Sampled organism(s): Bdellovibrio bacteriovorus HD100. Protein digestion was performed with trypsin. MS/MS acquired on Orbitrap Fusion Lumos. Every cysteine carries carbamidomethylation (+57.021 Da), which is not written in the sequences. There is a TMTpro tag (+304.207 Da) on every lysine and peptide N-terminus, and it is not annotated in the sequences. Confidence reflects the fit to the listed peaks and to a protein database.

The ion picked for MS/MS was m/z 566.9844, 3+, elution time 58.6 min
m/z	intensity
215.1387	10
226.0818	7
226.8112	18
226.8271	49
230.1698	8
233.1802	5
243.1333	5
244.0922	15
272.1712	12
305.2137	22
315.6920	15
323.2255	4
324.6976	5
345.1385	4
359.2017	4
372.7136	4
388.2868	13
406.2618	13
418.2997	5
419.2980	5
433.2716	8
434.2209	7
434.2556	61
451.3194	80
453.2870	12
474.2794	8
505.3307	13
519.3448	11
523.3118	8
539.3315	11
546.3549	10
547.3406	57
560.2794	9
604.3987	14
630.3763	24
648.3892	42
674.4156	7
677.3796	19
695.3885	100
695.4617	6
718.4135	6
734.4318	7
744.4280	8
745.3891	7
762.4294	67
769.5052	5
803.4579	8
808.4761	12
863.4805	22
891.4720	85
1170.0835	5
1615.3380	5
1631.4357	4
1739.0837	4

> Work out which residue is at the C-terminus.
Lysine, i.e. K.

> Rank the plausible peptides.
{"EITNEIEDK": "99%"}

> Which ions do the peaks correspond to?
{"451.32": "y1", "695.39": "y3", "808.48": "y4", "434.26": "b1", "547.34": "b2", "648.39": "b3", "762.43": "b4", "891.47": "b5", "677.38": "y3-H2O", "630.38": "b3-H2O", "406.26": "a1", "519.34": "a2", "734.43": "a4", "863.48": "a5", "215.14": "internal IT", "226.08": "internal NE-H2O", "243.13": "internal EI", "244.09": "internal NE", "345.14": "internal TNE", "305.21": "whole tag"}

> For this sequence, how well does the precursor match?
Compared with the calculated m/z (566.9850), the error amounts to -1.1 ppm.

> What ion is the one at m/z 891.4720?
The annotation at m/z 891.4720 is b5, which stands for the first 5 residues (EITNE), charge 1+.

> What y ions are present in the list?
y1, y3 and y4.

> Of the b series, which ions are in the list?
b1, b2, b3, b4 and b5.